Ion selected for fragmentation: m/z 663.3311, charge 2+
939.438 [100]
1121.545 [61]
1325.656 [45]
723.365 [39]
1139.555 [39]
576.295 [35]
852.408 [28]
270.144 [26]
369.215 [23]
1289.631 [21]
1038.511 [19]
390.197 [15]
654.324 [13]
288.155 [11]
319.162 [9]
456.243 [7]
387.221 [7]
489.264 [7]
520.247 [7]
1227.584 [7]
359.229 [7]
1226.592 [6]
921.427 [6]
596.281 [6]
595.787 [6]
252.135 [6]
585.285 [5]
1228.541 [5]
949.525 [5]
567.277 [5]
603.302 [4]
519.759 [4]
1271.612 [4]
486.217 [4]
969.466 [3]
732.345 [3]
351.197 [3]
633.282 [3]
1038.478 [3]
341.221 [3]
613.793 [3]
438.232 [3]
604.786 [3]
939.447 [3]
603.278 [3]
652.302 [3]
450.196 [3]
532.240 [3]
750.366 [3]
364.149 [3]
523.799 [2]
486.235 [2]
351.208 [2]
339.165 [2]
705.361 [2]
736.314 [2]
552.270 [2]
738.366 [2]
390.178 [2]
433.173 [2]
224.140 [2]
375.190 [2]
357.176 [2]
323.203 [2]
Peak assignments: 270.14 = b3-H2O, 288.16 = b3, 319.16 = y3, 359.23 = a4, 364.15 = int. SEF, 369.22 = b4-H2O, 387.22 = b4, 390.20 = y4, 456.24 = b5-H2O, 489.26 = y5, 519.76 = y10 2+, 576.30 = y6, 585.29 = b6-H2O, 603.30 = b6, 604.79 = y12-H2O 2+, 613.79 = y12 2+, 654.32 = prec-H2O 2+, 705.36 = y7-H2O, 723.37 = y7, 732.35 = b7-H2O, 750.37 = b7, 852.41 = y8, 921.43 = y9-H2O, 939.44 = y9, 1038.51 = y10, 1121.55 = y11-H2O, 1139.56 = y11, 1226.59 = y12, 1227.58 = y12 13C, 1325.66 = prec
What it could be:
1. VSTVSEFSVADGK | 99%
Mods: none | Formula: C57H92N14O22 | Calculated monoisotopic mass: 1324.6511 Da | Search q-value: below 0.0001 | Species: Akkermansia muciniphila | Observed mass: 1324.648 Da | Order not fixed by the main ion series: D11-K13

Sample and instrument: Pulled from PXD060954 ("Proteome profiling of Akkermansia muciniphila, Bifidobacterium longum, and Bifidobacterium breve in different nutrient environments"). The sample was sourced from Akkermansia muciniphila ATCC BAA-835. Sample conditions: strain: ATCC BAA-835; treatment: monoculture; medium: BHI base medium; material: cell pellet; time: 24 h. Peptides were generated by digestion with trypsin. Acquisition was done on timsTOF Pro.